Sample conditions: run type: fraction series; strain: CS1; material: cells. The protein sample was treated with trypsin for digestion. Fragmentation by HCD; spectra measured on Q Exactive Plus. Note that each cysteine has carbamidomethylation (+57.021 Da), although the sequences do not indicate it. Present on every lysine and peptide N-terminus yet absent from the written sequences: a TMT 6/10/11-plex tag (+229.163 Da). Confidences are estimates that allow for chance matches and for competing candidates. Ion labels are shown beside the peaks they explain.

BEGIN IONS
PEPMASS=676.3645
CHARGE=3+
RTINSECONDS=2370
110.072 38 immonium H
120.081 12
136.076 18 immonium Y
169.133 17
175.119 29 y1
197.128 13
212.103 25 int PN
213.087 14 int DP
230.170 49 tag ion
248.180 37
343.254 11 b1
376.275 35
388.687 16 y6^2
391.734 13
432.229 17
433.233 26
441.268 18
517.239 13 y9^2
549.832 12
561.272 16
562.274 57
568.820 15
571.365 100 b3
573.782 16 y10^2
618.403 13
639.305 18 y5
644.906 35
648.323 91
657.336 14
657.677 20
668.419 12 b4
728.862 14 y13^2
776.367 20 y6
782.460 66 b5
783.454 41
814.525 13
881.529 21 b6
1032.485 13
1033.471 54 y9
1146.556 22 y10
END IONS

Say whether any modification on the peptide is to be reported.
Yes, list deamidation on Q13.

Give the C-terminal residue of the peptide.
The residue is arginine (R).

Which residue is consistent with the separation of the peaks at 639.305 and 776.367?
The gap amounts to 137.062; the matching residue is histidine (H) at residue mass 137.059.

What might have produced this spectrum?
ILDPNVLGAEHYQ[Deamidated]TAR (strong)

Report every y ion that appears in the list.
y1, y5, y6, y9, y10 and y13.

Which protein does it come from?
ATP synthase subunit beta (atpD, A0A6P1ZNR4), residues 351 to 366.

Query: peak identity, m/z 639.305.
Ion y5 is the peak at m/z 639.305: the last 5 residues (YQTAR), charge 1+.

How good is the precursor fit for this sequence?
From the calculated m/z, 676.3635, an error of +1.5 ppm follows.